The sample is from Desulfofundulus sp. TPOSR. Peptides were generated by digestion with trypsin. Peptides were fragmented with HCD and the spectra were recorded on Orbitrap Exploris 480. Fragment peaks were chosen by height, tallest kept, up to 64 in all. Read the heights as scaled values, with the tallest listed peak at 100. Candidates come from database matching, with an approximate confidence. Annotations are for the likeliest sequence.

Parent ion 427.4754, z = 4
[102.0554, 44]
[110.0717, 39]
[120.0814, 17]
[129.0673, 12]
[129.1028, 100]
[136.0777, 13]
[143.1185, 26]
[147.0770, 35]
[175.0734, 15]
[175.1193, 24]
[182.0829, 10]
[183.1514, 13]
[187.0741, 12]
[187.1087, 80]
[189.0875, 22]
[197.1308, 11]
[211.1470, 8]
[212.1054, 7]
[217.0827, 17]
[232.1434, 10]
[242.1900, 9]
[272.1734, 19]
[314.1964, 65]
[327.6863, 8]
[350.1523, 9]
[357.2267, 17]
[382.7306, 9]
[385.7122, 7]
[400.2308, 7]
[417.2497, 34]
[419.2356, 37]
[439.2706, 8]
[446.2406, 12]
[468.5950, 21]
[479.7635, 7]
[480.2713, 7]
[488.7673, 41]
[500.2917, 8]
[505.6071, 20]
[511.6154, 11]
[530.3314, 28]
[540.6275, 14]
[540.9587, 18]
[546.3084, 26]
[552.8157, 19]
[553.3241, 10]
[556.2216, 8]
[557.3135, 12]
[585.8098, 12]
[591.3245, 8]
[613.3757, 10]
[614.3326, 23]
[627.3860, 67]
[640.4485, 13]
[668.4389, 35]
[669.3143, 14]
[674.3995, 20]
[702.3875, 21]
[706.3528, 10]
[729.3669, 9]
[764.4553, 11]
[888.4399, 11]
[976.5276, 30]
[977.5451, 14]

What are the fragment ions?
{"627.3860": "y5", "314.1964": "y5^2", "102.0554": "imm E", "488.7673": "y8^2", "110.0717": "imm H", "147.0770": "a2", "417.2497": "y3", "976.5276": "y8", "530.3314": "y4", "175.1193": "y1", "702.3875": "y12^2", "468.5950": "y12^3", "552.8157": "y9^2", "540.9587": "y14^3 isotope", "175.0734": "b2", "540.6275": "y14^3", "764.4553": "y6", "511.6154": "y13^3", "382.7306": "y6^2", "479.7635": "y8-18^2"}

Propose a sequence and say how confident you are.
SSEGELKPDHPLIER (confidence 0.99)

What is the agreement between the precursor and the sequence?
The calculated value is m/z 427.4732, and the resulting error is +5.3 ppm.

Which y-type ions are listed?
y1, y3, y4, y5, y6, y8, y9, y12, y13 and y14.

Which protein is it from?
Copper amine oxidase N-terminal domain-containing protein (SAMN02745219_02739, A0A1M6JYG9, Desulfofundulus thermosubterraneus), residues 271 to 285.

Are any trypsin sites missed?
None present.